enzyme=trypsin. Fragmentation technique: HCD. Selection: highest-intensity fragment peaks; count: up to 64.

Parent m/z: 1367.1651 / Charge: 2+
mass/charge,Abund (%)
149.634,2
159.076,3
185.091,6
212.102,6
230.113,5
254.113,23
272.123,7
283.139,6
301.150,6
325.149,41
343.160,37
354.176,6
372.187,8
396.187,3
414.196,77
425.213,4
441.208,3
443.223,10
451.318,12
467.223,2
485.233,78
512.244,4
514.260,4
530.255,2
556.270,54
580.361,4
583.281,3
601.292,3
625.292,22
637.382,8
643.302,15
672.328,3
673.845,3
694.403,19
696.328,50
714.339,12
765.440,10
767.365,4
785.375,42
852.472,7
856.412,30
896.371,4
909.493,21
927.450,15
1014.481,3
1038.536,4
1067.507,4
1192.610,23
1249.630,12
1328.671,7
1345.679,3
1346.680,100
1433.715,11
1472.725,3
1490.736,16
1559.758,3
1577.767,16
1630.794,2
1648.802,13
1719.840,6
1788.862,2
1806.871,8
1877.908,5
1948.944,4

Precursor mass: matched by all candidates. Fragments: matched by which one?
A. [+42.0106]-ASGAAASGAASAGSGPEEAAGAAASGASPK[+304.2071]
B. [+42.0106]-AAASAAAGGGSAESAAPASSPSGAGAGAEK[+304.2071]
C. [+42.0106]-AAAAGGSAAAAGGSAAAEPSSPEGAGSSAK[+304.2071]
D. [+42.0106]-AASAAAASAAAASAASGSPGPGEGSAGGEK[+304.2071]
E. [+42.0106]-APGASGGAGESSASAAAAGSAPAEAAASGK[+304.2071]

Option D. Tally of matched b and y ions: 1 for A, 7 for B, 3 for C, 31 for D and 1 for E.

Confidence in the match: firm
Peak assignments: 451.318 = y1+; 580.361 = y2+; 637.382 = y3+; 694.403 = y4+; 765.440 = y5+; 852.472 = y6+; 909.493 = y7+; 1038.536 = y8+; 1192.610 = y10+; 1249.630 = y11+; 1346.680 = y12+; 1433.715 = y13+; 1490.736 = y14+; 1577.767 = y15+; 1648.802 = y16+; 1719.840 = y17+; 1806.871 = y18+; 1877.908 = y19+; 1948.944 = y20+; 185.091 = b2+; 272.123 = b3+; 343.160 = b4+; 414.196 = b5+; 485.233 = b6+; 556.270 = b7+; 643.302 = b8+; 714.339 = b9+; 785.375 = b10+; 856.412 = b11+; 927.450 = b12+; 1014.481 = b13+; 1328.671 = y12-H2O+; 1472.725 = y14-H2O+; 1559.758 = y15-H2O+; 1630.794 = y16-H2O+; 1788.862 = y18-H2O+; 254.113 = b3-H2O+; 325.149 = b4-H2O+; 396.187 = b5-H2O+; 467.223 = b6-H2O+; 625.292 = b8-H2O+; 696.328 = b9-H2O+; 767.365 = b10-H2O+; 1067.507 = b14-H2O+; 159.076 = internal AS; 212.102 = internal GPG; 230.113 = internal ASA; 301.150 = internal ASAA